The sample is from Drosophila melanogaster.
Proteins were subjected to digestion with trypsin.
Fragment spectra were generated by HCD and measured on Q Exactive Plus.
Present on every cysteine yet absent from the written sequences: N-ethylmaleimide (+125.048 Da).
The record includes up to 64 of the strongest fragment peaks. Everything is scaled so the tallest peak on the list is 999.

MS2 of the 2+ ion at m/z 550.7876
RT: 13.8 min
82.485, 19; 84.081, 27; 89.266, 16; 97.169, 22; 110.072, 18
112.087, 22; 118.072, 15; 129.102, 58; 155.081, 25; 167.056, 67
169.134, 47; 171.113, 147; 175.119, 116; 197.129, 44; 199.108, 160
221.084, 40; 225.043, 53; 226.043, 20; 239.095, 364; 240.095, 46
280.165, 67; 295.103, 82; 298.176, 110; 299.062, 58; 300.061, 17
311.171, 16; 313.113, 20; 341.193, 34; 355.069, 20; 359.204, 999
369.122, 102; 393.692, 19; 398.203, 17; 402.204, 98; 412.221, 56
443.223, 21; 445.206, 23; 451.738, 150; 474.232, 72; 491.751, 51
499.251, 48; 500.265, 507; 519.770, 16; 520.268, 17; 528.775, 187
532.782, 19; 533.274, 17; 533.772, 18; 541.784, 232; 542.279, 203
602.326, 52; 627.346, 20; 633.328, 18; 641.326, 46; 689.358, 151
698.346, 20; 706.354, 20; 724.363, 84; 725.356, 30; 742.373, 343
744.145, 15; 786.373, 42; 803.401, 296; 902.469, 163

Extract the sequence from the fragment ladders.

The precursor's neutral mass is 1099.561 Da, given m/z 550.7876 and charge 2+.

The y series goes from the C-terminus, and its starting value is water plus a proton (19.018):
y1 175.119: +156.101 = R
y3 359.204: +184.085 = a gap that could be P + S
y4 474.232: +115.028 = D
y5 602.326: +128.094 = K
y6 689.358: +87.032 = S
y7 803.401: +114.043 = N
y8 902.469: +99.068 = V
Going from the last y ion to the whole peptide (MH+): 198.10 = a gap that could be P + T

b series | from N-terminus | start H+ (1.007):
b2 199.108: +198.101 = a gap that could be P + T
b3 298.176: +99.068 = V
b4 412.221: +114.045 = N
b5 499.251: +87.030 = S
b6 627.346: +128.095 = K
b7 742.373: +115.027 = D
Last b ion to MH+ minus water: 340.18 = a gap of unknown composition

Combined: [198.101]VNSKD[184.085]R. These steps give only the mass of each gap.

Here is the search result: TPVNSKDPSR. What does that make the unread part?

Gap 198.101 -> TP (198.100)
Gap 184.085 -> PS (184.085)
Its calculated mass is 1099.562 Da, and the precursor gives 1099.561.

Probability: 99%
Peak labels: [(84.081, "Imm-K-NH3"), (112.087, "Imm-R-NH3"), (169.134, "int. PV-CO"), (171.113, "a2"), (175.119, "y1"), (197.129, "int. PV"), (199.108, "b2"), (280.165, "b3-H2O"), (298.176, "b3"), (311.171, "int. PVN"), (341.193, "y3-H2O"), (359.204, "y3"), (393.692, "y7-NH3^2"), (398.203, "int. PVNS"), (402.204, "y7^2"), (412.221, "b4"), (443.223, "y8-NH3^2"), (445.206, "int. NSKD"), (451.738, "y8^2"), (474.232, "y4"), (491.751, "y9-NH3^2"), (499.251, "b5"), (500.265, "y9^2"), (541.784, "parent-H2O^2"), (542.279, "parent-NH3^2"), (602.326, "y5"), (627.346, "b6"), (641.326, "int. PVNSKD"), (689.358, "y6"), (724.363, "b7-H2O"), (742.373, "b7"), (786.373, "y7-NH3"), (803.401, "y7"), (902.469, "y8")]